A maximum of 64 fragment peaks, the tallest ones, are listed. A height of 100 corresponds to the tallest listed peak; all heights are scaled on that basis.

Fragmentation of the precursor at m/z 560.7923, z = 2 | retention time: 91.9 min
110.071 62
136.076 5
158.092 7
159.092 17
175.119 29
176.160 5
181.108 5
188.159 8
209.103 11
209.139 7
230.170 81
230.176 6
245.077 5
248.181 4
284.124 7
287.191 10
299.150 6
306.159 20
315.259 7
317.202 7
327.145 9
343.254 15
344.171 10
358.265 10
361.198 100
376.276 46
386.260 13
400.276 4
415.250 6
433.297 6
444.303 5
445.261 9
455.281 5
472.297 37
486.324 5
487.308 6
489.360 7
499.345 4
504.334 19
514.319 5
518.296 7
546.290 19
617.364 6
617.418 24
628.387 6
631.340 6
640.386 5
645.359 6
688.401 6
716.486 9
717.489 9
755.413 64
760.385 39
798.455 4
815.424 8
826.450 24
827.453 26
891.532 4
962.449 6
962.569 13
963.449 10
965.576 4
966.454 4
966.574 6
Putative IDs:
1. [+229.1629]-GVC[+57.0215]VDWR | very strong
PTMs: a TMT 6/10/11-plex tag on the N-terminus and carbamidomethylation on C3 | Precursor error: +0.2 ppm | Matched intensity: 38% | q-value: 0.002 | Stretches of unproven order: none
What each peak is:
175.119  y1
361.198  y2
287.191  b1
386.260  b2
546.290  b3
645.359  b4
760.385  b5
158.092  y1-NH3
344.171  y2-NH3
358.265  a2
518.296  a3
617.364  a4
159.092  immonium W
230.170  whole tag
Probable co-eluting peptide: [+229.1629]-IEPADAHVLQK[+229.1629], 3+, precursor 560.33. Ions: y1 376.276, b2 472.297, y2 504.334, y3 617.418, b4 640.386, y4 716.486, b5 755.413, b6 826.450

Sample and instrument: The sample under study is from Sus scrofa domesticus. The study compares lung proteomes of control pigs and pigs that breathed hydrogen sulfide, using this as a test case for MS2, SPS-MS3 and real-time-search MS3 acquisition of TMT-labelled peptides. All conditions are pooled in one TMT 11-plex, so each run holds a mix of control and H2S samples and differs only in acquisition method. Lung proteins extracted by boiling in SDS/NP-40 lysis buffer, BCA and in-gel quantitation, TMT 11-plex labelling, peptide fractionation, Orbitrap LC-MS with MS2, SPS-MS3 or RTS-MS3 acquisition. The sample: material: lung tissue; tmt mix: control and hydrogen sulfide inhalation lung samples; fraction: fraction 4. Cleavage enzyme: trypsin. Spectra from Orbitrap Fusion Lumos, fragmentation method HCD.